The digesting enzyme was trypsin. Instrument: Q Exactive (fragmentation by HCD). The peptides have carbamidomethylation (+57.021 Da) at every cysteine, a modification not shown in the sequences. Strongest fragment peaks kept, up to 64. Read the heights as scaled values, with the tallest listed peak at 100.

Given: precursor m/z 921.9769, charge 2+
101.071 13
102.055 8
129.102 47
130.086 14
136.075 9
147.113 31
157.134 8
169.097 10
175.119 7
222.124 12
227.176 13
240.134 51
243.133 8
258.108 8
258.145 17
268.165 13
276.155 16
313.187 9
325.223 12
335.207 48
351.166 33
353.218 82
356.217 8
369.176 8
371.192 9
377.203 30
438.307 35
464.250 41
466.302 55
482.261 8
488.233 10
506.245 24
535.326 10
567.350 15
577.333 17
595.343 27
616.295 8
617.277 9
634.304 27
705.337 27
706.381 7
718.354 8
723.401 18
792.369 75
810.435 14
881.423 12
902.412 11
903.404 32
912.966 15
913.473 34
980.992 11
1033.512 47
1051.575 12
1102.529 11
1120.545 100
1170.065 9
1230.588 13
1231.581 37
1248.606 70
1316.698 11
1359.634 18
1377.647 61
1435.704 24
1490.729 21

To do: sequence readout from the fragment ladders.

The neutral mass calculated from the precursor m/z 921.9769 and charge 2+ is 1841.939 Da.

Reading the y ions from the C-terminus, with water plus a proton (19.018) as the start:
y1 147.113: +128.095 = K
y2 276.155: +129.042 = E
y3 377.203: +101.048 = T
y4 506.245: +129.042 = E
y5 634.304: +128.059 = Q
y6 705.337: +71.033 = A
y7 792.369: +87.032 = S
y9 1033.512: +241.143 = a gap, perhaps L/I + Q
y10 1120.545: +87.033 = S
y11 1248.606: +128.061 = Q
y12 1377.647: +129.041 = E
y13 1490.729: +113.082 = L/I
Intact peptide (MH+) less the final y ion: 352.22 = an open gap

Reading from the N-terminal end, the b series starts at a proton (1.007):
b? 240.134: +239.127 = an open gap
b? 353.218: +113.084 = L/I
b? 466.302: +113.084 = L/I
b? 595.343: +129.041 = E
b? 723.401: +128.058 = Q
b? 810.435: +87.034 = S
b? 1051.575: +241.140 = a gap, perhaps L/I + Q

These singly charged ions give only part of the sequence: <gap 239.127>LLEQS<gap 241.140>SAQETEK. Each L may be isoleucine.

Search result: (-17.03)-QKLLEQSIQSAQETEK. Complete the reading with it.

(-17.03)-QK accounts for the 239.127 gap (calc. 239.127).
IQ accounts for the 241.140 gap (calc. 241.143).
Its calculated mass is 1841.937 Da, and the precursor gives 1841.939.

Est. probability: 0.99
Annotation: 147.113 y1; 276.155 y2; 377.203 y3; 506.245 y4; 634.304 y5; 705.337 y6; 792.369 y7; 1033.512 y9; 1120.545 y10; 1248.606 y11; 1377.647 y12; 1490.729 y13; 240.134 b2; 353.218 b3; 466.302 b4; 595.343 b5; 723.401 b6; 810.435 b7; 1051.575 b9; 129.102 y1-H2O; 130.086 y1-NH3; 258.145 y2-H2O; 488.233 y4-H2O; 616.295 y5-H2O; 617.277 y5-NH3; 902.412 y8-H2O; 903.404 y8-NH3; 1102.529 y10-H2O; 1230.588 y11-H2O; 1231.581 y11-NH3; 1359.634 y12-H2O; 222.124 b2-H2O; 335.207 b3-H2O; 577.333 b5-H2O; 706.381 b6-NH3; 325.223 a3; 438.307 a4; 567.350 a5; 912.966 precursor-H2O^2; 227.176 int. LL; 243.133 int. LE; 258.108 int. EQ; 356.217 int. LLE; 371.192 int. LEQ; 101.071 Imm-Q; 102.055 Imm-E